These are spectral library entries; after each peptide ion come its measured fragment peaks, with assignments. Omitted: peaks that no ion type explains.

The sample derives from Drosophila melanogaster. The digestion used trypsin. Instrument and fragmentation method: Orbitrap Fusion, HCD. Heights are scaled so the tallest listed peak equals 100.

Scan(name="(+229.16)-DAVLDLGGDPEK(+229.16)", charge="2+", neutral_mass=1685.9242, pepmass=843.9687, MZ=np.array([230.170, 345.197, 376.275, 388.239, 416.234, 487.307, 505.318, 515.302, 584.360, 600.391, 602.370, 628.386, 717.398, 725.402, 743.413, 774.419, 828.503, 831.441, 834.963, 856.497, 913.519, 944.524, 970.540, 1059.551, 1067.556, 1085.567, 1172.635, 1271.703, 1311.663, 1342.740]), I=np.array([36, 20, 27, 9, 29, 11, 4, 33, 2, 3, 100, 14, 3, 1, 50, 3, 2, 10, 2, 8, 5, 12, 3, 6, 2, 31, 6, 2, 1, 2]), ann=["whole tag", "b1", "y1", "a2", "b2", "a3", "y2", "b3", "y3-18", "a4", "y3", "b4", "y4", "b5-18", "b5", "y5", "a6", "y6", "precursor-18^2+", "b6", "b7", "y7", "b8", "y8", "b9-18", "b9", "y9", "y10", "b11", "y11"])
ID confidence: confident

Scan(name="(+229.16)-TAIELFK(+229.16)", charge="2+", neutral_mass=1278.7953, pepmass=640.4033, MZ=np.array([120.080, 230.169, 303.222, 314.170, 331.217, 374.259, 376.274, 384.243, 402.253, 487.342, 515.337, 523.342, 616.385, 631.397, 636.426, 644.380, 729.469, 747.457, 757.463, 765.468, 876.538, 878.552, 904.532, 949.589]), I=np.array([8, 100, 12, 2, 26, 10, 51, 3, 36, 8, 26, 29, 8, 13, 27, 53, 5, 3, 31, 30, 4, 16, 14, 20]), ann=["imm F", "whole tag", "a1", "internal AIE", "b1", "a2", "y1", "b2-18", "b2", "a3", "b3", "y2", "a4", "precursor-18^2+", "y3", "b4", "a5", "y4-18", "b5", "y4", "a6", "y5", "b6", "y6"])
ID confidence: confident

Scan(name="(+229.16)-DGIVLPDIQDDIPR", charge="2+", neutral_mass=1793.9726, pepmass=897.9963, MZ=np.array([158.092, 175.119, 213.087, 230.170, 255.145, 272.171, 326.171, 345.196, 359.119, 385.255, 402.218, 472.203, 487.307, 500.282, 515.302, 569.256, 586.375, 614.370, 684.282, 699.459, 727.454, 856.452, 939.534, 1068.530, 1181.615, 1280.682, 1410.733, 1450.787, 1451.791]), I=np.array([4, 27, 20, 100, 22, 27, 6, 77, 4, 54, 18, 5, 22, 32, 37, 5, 9, 47, 12, 7, 38, 38, 17, 21, 9, 8, 5, 20, 35]), ann=["y1-17", "y1", "internal PD", "whole tag", "y2-17", "y2", "internal LPD", "b1", "internal QDD", "y3", "b2", "internal DIQD", "a3", "y4", "b3", "internal PDIQD", "a4", "b4", "internal PDIQDD", "a5", "b5", "y7", "b7", "y9", "y10", "y11", "b11", "y13", "y13 M+1"])
ID confidence: confident

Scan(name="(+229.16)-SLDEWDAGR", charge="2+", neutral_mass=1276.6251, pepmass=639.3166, MZ=np.array([158.092, 159.092, 175.119, 215.114, 230.170, 232.140, 245.076, 286.150, 289.207, 302.113, 303.177, 317.202, 401.177, 402.290, 413.145, 418.204, 430.285, 431.155, 545.312, 587.256, 604.283, 630.314, 646.360, 674.355, 715.315, 733.325, 832.439, 848.352, 860.434, 957.450, 961.436, 975.461, 1046.498]), I=np.array([18, 14, 31, 12, 41, 5, 2, 9, 7, 4, 100, 16, 5, 5, 4, 5, 9, 2, 53, 2, 16, 5, 10, 42, 3, 39, 7, 8, 8, 3, 7, 56, 6]), ann=["y1-17", "imm W", "y1", "y2-17", "whole tag", "y2", "internal DE", "y3-17", "a1", "internal WD", "y3", "b1", "y4-17", "a2", "internal DEW-18", "y4", "b2", "internal DEW", "b3", "y5-17", "y5", "precursor-18^2+", "a4", "b4", "y6-18", "y6", "a5", "y7", "b5", "b6-18", "y8", "b6", "b7"])
ID confidence: confident